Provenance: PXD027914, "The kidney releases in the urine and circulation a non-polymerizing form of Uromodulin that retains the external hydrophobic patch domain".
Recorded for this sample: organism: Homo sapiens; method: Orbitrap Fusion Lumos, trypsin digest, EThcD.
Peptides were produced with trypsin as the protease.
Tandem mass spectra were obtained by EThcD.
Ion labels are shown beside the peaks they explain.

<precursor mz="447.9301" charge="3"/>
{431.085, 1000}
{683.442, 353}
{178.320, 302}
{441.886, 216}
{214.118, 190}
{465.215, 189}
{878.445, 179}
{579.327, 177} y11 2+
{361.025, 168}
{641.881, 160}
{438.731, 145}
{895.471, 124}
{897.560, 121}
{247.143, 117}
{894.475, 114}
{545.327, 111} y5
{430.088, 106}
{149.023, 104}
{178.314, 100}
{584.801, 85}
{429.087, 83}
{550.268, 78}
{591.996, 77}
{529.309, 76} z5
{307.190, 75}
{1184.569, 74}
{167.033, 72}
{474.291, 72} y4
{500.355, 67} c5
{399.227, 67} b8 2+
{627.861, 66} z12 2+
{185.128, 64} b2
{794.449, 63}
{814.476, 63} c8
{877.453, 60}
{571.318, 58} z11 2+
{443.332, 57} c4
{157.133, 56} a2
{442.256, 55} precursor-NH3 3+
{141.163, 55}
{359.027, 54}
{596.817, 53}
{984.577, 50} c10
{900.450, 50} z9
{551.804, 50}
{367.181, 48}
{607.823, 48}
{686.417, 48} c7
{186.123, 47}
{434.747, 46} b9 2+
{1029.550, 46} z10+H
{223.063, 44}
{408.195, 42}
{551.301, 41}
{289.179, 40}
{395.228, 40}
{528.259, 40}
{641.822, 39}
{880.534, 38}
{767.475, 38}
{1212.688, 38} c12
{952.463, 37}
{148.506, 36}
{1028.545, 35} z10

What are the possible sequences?
ALLKGDAQAVDLK (0.99)